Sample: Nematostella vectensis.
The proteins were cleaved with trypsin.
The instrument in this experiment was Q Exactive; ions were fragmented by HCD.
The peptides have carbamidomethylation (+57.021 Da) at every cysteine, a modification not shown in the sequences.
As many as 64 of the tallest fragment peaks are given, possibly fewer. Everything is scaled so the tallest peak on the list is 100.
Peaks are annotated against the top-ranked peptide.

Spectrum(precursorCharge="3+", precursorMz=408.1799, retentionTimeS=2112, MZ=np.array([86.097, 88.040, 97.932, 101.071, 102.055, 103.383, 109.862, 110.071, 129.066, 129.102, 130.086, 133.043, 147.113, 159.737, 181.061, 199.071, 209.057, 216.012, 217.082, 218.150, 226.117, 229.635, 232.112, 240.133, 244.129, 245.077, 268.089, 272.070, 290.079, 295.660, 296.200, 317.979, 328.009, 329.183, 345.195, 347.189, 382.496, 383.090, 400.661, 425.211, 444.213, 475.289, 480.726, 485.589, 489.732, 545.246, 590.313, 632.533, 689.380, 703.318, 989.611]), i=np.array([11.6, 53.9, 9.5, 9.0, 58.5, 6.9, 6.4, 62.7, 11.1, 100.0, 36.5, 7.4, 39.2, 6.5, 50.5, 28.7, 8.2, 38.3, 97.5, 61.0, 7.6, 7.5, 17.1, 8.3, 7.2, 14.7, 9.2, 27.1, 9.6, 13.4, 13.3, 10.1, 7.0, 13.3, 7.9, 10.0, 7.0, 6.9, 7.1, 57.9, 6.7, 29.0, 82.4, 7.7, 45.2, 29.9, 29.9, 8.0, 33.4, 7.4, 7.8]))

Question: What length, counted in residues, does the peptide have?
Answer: 10 residues long.

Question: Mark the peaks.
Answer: 147.113 y1; 218.150 y2; 347.189 y3; 475.289 y4; 590.313 y5; 295.660 y5^2+; 689.380 y6; 345.195 y6^2+; 425.211 y7^2+; 489.732 y8^2+; 245.077 b2; 129.102 y1-H2O; 130.086 y1-NH3; 329.183 y3-H2O; 229.635 y4-NH3^2+; 480.726 y8-H2O^2+; 545.246 y9-H2O^2+; 88.040 a1; 217.082 a2; 244.129 int(DK); 272.070 int(EC-H2O); 290.079 int(EC); 102.055 imm(E); 133.043 imm(C(cam))

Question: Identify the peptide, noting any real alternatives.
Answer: DEECVDKEAK
P(correct): 99%

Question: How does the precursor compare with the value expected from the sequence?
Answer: Theoretical m/z 408.1801; mass error -0.4 ppm.

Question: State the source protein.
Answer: ShKT domain-containing protein (NEMVEDRAFT_v1g238243, A7RH73), residues 24 to 33.

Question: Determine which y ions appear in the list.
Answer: y1, y2, y3, y4, y5, y6, y7 and y8.

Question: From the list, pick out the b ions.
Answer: b2.